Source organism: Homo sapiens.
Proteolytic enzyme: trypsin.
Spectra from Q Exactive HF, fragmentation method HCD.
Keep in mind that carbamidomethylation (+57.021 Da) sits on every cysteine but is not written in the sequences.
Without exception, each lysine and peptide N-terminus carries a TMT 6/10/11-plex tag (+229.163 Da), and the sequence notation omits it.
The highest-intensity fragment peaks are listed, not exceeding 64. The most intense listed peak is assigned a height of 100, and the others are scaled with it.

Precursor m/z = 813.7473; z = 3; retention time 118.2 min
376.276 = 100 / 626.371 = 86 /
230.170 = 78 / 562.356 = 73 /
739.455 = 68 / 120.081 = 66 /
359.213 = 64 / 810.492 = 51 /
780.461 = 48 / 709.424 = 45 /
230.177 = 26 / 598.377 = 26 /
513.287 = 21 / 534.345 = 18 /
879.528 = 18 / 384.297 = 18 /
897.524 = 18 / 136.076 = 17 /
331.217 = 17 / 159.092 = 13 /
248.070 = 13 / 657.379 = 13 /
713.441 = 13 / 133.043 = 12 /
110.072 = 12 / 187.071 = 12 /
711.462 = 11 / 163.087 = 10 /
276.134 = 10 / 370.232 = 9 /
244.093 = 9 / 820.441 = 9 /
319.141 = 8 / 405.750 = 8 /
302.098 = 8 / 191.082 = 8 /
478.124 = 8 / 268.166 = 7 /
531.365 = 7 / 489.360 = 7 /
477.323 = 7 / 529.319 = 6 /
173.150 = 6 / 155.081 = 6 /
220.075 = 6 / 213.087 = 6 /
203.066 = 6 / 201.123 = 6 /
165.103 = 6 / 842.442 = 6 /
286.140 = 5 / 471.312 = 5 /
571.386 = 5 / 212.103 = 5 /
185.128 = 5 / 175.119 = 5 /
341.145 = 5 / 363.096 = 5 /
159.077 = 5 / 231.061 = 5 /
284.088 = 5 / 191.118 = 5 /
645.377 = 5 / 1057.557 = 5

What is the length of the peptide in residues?
It contains 18 residues.

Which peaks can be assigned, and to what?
{"376.28": "y1", "562.36": "y2", "709.42": "y3", "780.46": "y4", "879.53": "y5", "359.21": "b1", "513.29": "b3", "626.37": "b4", "739.46": "b5", "810.49": "b6", "897.52": "b7", "1057.56": "b8", "331.22": "a1", "598.38": "a4", "711.46": "a5", "155.08": "internal PG", "159.08": "internal AS", "185.13": "internal LA", "187.07": "internal GE", "203.07": "internal SD", "220.08": "internal SC-CO", "231.06": "internal DD", "248.07": "internal SC", "268.17": "internal PGL", "284.09": "internal DGE-H2O", "286.14": "internal GEV", "302.10": "internal DGE", "363.10": "internal CSD", "478.12": "internal CSDD", "120.08": "immonium F", "133.04": "immonium C(cam)", "159.09": "immonium W", "230.17": "whole tag"}

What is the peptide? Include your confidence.
EPGLLASCSDDGEVAFWK
Assignment confidence: almost certain

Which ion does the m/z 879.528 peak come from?
m/z 879.528, ion y5, the last 5 residues (VAFWK), charge 1+.

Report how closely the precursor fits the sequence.
m/z (calc) = 813.7471; error = +0.3 ppm.